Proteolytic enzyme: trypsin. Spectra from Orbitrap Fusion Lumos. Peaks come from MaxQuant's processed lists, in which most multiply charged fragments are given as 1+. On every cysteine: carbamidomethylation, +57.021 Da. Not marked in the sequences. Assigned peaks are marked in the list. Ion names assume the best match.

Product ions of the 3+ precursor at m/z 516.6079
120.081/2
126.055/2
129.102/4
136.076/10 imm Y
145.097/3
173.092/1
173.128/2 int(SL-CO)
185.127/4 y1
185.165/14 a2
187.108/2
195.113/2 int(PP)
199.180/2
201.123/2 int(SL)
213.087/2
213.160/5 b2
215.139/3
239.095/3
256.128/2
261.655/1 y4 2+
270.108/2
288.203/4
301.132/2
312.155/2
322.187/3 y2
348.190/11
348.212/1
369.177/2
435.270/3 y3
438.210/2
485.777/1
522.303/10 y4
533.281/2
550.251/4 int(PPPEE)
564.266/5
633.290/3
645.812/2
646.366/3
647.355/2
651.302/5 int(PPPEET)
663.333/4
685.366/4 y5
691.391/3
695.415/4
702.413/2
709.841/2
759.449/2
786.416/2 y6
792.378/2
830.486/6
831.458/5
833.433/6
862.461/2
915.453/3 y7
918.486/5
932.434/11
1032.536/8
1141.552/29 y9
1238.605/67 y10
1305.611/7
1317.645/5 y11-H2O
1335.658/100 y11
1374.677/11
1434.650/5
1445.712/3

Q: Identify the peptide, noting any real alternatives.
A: LVPPPEETYSLHR[Label:13C(6)15N(4)] [near certain]

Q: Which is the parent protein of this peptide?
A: Atypical kinase COQ8A, mitochondrial (COQ8A, Q8NI60), residues 599 to 611.

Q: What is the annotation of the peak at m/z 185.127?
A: mz=185.127; ion=y1; description=the last residue (R), charge 1+